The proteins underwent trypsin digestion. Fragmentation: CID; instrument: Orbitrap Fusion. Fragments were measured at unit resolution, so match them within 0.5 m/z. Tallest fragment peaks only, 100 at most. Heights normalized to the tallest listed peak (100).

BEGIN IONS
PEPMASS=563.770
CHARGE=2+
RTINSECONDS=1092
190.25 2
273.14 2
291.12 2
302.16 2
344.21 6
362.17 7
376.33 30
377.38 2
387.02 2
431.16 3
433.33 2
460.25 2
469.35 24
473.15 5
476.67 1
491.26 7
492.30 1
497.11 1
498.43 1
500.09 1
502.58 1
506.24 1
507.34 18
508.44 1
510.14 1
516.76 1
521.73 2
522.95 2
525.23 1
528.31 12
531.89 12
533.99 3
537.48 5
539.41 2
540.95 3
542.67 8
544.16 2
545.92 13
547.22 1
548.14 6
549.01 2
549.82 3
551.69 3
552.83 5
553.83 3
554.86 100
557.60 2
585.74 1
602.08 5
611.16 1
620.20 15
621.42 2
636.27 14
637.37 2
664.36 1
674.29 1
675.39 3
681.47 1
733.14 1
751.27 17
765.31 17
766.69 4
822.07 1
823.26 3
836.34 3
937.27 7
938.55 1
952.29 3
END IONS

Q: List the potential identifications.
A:
1. (+42.01)-M(+15.99)TAEEMK(+229.16) (confidence 99%)

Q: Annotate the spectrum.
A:
b2-H2O	273.14
b2	291.12
b3-H2O	344.21
b3	362.17
y1	376.33
y1 isotope	377.38
y6^2	469.35
b4-H2O	473.15
b4	491.26
b4 isotope	492.30
y2	507.34
y2 isotope	508.44
prec-H2O^2	554.86
b5-H2O	602.08
b5	620.20
y3	636.27
y3 isotope	637.37
b6	751.27
y4	765.31
y5	836.34

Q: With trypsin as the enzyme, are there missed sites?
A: There are none.

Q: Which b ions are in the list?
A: b2, b3, b4, b5 and b6.

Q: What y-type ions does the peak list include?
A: y1, y2, y3, y4, y5 and y6.